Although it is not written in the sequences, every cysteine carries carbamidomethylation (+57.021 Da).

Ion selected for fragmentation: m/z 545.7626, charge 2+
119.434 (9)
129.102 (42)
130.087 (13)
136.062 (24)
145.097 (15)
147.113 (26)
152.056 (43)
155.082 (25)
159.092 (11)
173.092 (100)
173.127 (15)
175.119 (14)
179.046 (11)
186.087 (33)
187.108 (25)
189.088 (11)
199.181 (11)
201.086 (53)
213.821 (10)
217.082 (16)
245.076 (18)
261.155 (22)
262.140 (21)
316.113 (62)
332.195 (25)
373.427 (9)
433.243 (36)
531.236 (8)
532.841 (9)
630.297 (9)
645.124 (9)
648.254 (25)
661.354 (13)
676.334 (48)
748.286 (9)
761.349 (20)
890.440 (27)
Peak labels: 147.11 y1 +K, 261.16 y2 +N, 332.20 y3 +A, 433.24 y4 +T, 676.33 y6 +GW, 890.44 y8 +DV, 201.09 b2 +AE, 316.11 b3 +D, 129.10 y1-H2O, 130.09 y1-NH3, 173.09 a2, 186.09 internal-AN, 217.08 internal-ED-CO, 245.08 internal-ED, 159.09 W immonium
Top candidate: AEDVGWTANK
Match confidence: 0.99
Mods: none
Chemical formula: C47H71N13O17
Calculated monoisotopic mass: 1089.5091 Da
Explained intensity: 61%
Bonds covered: 7 of 9

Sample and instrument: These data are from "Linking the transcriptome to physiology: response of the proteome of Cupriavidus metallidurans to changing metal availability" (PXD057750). Origin (species): Cupriavidus metallidurans CH34. The protein sample was treated with trypsin for digestion. MS instrument: Orbitrap Exploris 480 | fragmentation: HCD.